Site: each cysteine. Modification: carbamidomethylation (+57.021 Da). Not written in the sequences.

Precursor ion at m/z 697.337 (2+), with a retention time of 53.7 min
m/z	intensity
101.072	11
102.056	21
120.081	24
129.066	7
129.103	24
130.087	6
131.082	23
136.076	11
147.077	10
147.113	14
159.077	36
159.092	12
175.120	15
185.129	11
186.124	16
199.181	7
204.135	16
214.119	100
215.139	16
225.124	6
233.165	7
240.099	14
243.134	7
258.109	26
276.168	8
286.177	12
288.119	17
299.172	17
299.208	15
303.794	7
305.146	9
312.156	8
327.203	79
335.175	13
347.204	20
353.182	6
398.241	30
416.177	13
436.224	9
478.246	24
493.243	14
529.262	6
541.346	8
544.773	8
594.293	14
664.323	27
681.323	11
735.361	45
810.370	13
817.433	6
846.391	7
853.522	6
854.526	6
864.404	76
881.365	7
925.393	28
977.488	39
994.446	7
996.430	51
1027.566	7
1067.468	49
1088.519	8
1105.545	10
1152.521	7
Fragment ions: 102.056 immonium E, 129.103 y1-H2O, 130.087 y1-NH3, 131.082 internal TG-CO, 147.113 y1, 159.077 internal TG, 185.129 internal LA, 186.124 a2, 204.135 y2, 214.119 b2, 258.109 internal AAD, 299.208 a3, 327.203 b3, 335.175 y3, 398.241 b4, 436.224 y4, 493.243 y5, 594.293 y6, 681.323 y7, 810.370 y8, 925.393 y9, 996.430 y10, 1067.468 y11
Best candidate: [Carbamyl]-GLLAADESTGTMGK [probable]
Calculated monoisotopic mass: 1392.6555 Da; Explained intensity: 52%; Backbone bonds with an ion: 12 of 13; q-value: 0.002; Protein: Fructose-bisphosphate aldolase (LOC116288771, A0A6P8H7K2); Residues whose order the peaks leave open: G1-L2

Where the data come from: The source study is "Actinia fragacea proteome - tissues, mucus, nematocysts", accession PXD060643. Source species: Actinia fragacea. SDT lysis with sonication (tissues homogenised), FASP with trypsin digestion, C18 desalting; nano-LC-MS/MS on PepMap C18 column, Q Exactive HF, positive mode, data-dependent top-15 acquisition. Sample details: extract: SDT buffer protein extract, trypsin digest. Digestion protease: trypsin. Spectra were acquired by HCD fragmentation; the instrument was Q Exactive HF.